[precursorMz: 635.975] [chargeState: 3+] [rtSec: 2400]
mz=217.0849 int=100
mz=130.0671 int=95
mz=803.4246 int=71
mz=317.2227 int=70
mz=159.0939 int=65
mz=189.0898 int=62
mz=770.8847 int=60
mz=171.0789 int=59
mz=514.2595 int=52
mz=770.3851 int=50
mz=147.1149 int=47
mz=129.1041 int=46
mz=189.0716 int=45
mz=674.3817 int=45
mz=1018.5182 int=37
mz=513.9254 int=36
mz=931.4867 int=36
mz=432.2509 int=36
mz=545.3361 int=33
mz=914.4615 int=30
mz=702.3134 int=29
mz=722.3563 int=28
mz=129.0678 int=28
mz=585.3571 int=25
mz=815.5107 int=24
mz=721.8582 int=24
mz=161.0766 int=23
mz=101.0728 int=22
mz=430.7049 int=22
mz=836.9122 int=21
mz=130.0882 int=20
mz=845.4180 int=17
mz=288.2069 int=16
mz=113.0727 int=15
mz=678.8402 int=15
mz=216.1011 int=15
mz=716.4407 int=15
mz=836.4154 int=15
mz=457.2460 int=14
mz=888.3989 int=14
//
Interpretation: TDENKNWSQEEIDGIK - confident
Calculated mass: 1904.8752 Da
Species: Carnobacterium divergens
Marked peaks: b2 217.0849 | y7 803.4246 | y3 317.2227 | imm(W) 159.0939 | a2 189.0898 | y1 147.1149 | y1-H2O 129.1041 | y6 674.3817 | y9 1018.5182 | y8 931.4867 | y4 432.2509 | y5 545.3361 | y8-NH3 914.4615 | b6 702.3134 | imm(Q) 101.0728 | y14-NH3²⁺ 836.9122 | y1-NH3 130.0882 | y14²⁺ 845.4180 | int(SQ) 216.1011 | y14-H2O²⁺ 836.4154 | y8-H2O²⁺ 457.2460 | b7 888.3989

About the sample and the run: The sample: material: bacterial cells; medium: meat simulation medium; time: exponential growth phase. Proteins were proteolysed with trypsin. The instrument was Q Exactive HF-X, and the fragmentation method was HCD.